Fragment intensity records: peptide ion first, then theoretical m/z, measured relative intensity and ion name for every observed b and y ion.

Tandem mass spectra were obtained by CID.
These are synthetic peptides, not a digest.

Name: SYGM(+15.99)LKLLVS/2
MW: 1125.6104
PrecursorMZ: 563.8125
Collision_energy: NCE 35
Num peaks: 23
205.118 5 y2+
251.103 2 b2+
280.194 1 y5++
308.124 1 b3+
318.202 1 y3+
405.215 1 b7++
410.254 1 y7++
431.286 2 y4+
438.765 2 y8++
455.159 7 b4+
461.757 12 b8++
511.291 100 b9++
520.296 1 y9++
559.381 1 y5+
568.244 5 b5+
672.465 4 y6+
696.339 8 b6+
809.423 4 b7+
819.501 1 y7+
876.522 11 y8+
922.507 34 b8+
1021.575 9 b9+
1039.586 1 y9+

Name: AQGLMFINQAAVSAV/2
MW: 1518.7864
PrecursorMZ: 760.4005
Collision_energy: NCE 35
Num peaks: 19
257.124 1 b3+
276.155 20 y3+
370.208 6 b4+
375.224 13 y4+
446.261 6 y5+
501.249 14 b5+
517.298 11 y6+
645.357 43 y7+
648.317 28 b6+
872.484 12 y9+
875.444 5 b8+
1003.503 10 b9+
1019.552 24 y10+
1074.540 13 b10+
1145.577 48 b11+
1150.593 6 y11+
1244.646 100 b12+
1331.678 7 b13+
1402.715 3 b14+

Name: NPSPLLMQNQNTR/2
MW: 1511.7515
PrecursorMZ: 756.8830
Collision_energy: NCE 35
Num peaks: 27
212.103 1 b2+
276.167 3 y2+
299.135 7 b3+
390.210 8 y3+
396.188 1 b4+
446.209 1 y7++
502.751 2 y8++
509.272 7 b5+
518.268 9 y4+
559.293 3 y9++
607.819 75 y10++
622.356 16 b6+
632.311 24 y5+
651.335 94 y11++
699.862 55 y12++
760.370 5 y6+
881.455 11 b8+
891.410 71 y7+
995.498 2 b9+
1004.494 34 y8+
1117.578 7 y9+
1123.556 4 b10+
1214.631 100 y10+
1237.599 2 b11+
1301.663 9 y11+
1338.647 3 b12+
1398.716 1 y12+

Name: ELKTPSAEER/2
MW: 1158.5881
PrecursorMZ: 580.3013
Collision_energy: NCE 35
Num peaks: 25
175.119 2 y1+
243.134 1 b2+
285.168 1 b5++
296.140 1 y5++
304.162 14 y2+
344.667 1 y6++
364.203 1 b7++
371.229 6 b3+
395.190 3 y7++
428.724 1 b8++
433.204 2 y3+
459.238 25 y8++
472.277 19 b4+
504.241 2 y4+
515.780 32 y9++
569.329 1 b5+
591.273 2 y5+
656.361 1 b6+
688.326 100 y6+
727.398 1 b7+
789.374 40 y7+
856.441 6 b8+
917.469 4 y8+
985.484 1 b9+
1030.553 1 y9+